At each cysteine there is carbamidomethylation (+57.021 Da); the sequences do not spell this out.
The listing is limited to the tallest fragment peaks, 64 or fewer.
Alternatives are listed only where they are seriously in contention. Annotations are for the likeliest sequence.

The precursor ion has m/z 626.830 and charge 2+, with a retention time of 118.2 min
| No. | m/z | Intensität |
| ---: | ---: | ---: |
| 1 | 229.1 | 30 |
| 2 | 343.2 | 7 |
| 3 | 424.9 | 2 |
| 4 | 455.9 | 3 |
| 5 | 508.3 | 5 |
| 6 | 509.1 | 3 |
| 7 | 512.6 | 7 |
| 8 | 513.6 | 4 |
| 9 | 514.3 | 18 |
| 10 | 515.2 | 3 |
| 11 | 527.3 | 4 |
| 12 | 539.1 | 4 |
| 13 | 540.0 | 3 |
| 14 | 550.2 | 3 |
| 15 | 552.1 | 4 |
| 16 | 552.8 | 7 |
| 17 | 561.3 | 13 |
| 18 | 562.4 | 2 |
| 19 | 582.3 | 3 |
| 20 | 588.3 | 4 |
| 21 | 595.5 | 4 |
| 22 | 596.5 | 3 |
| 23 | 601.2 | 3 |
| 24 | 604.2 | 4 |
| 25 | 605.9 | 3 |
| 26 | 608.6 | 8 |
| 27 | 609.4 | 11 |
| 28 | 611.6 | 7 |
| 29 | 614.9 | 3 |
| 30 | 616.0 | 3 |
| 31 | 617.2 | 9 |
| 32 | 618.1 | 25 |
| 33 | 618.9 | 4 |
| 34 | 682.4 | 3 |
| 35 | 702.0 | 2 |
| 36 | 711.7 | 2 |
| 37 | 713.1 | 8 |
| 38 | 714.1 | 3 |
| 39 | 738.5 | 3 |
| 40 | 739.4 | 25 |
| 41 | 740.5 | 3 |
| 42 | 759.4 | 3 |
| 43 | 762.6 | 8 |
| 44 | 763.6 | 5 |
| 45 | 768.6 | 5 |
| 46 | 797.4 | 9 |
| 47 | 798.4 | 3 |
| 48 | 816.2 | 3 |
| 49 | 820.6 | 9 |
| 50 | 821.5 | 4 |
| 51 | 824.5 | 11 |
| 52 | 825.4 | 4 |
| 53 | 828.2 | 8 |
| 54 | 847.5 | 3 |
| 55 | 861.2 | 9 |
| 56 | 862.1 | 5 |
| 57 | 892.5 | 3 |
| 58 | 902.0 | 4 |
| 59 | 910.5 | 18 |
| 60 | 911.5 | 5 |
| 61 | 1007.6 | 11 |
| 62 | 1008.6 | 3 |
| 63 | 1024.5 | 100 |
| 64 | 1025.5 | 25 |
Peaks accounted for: 229.1 y2 +PL, 343.2 y3 +N, 739.4 y7, 514.3 b4, 682.4 b6 +PA, 797.4 b7 +D, 910.5 b8 +L, 1024.5 b9 +N, 561.3 b10^2 +P, 892.5 b8-H2O, 618.1 precursor-H2O^2, 515.2 b4 isotope, 740.5 y7 isotope, 798.4 b7 isotope, 911.5 b8 isotope, 1025.5 b9 isotope
Candidate sequences:
1. RDELPADLNPL [0.99]
Chemical formula: C54H89N15O19
Theoretical neutral mass: 1251.6459 Da
Measured neutral mass: 1251.645 Da

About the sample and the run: The analysed material came from Sus scrofa domesticus. Recorded for this sample: material: decellularized breast fatty tissue extracellular matrix. The digestion used trypsin. Spectra were acquired on LTQ Orbitrap Elite. Fragments were measured at unit resolution, so match them within 0.5 m/z.